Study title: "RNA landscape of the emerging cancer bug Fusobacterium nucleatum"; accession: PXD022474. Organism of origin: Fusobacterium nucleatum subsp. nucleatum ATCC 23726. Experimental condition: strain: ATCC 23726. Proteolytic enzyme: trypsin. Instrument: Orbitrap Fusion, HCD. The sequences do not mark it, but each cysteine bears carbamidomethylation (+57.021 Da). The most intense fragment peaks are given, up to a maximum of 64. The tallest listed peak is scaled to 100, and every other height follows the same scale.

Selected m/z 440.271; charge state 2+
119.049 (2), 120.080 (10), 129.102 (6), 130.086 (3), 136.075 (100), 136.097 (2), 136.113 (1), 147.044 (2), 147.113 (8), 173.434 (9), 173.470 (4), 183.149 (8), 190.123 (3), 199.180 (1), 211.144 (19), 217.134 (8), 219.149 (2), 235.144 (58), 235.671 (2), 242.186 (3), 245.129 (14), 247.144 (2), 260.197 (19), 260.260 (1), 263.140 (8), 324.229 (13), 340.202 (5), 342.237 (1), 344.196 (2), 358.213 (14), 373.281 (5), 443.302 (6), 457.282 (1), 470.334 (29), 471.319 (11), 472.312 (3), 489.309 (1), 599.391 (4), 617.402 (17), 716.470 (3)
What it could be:
  YVFPLLK 99%
PTMs: none; Elemental formula: C46H70N8O9; Monoisotopic mass: 878.5266 Da; Intensity explained: 84%; Protein match: Polysaccharide deacetylase (HMPREF0397_2065, D5RFT0); Location: 93-99; Order not fixed by the main ion series: none
Marked peaks: 120.080 = imm F, 129.102 = y1-H2O, 130.086 = y1-NH3, 136.075 = imm Y, 147.113 = y1, 183.149 = internal-PL-CO, 211.144 = internal-PL, 219.149 = internal-VF-CO, 235.144 = a2, 235.671 = y4++, 242.186 = y2-H2O, 245.129 = b2-H2O, 247.144 = internal-VF, 260.197 = y2, 263.140 = b2, 324.229 = internal-PLL, 344.196 = internal-VFP, 358.213 = internal-FPL, 373.281 = y3, 457.282 = internal-VFPL, 470.334 = y4, 617.402 = y5, 716.470 = y6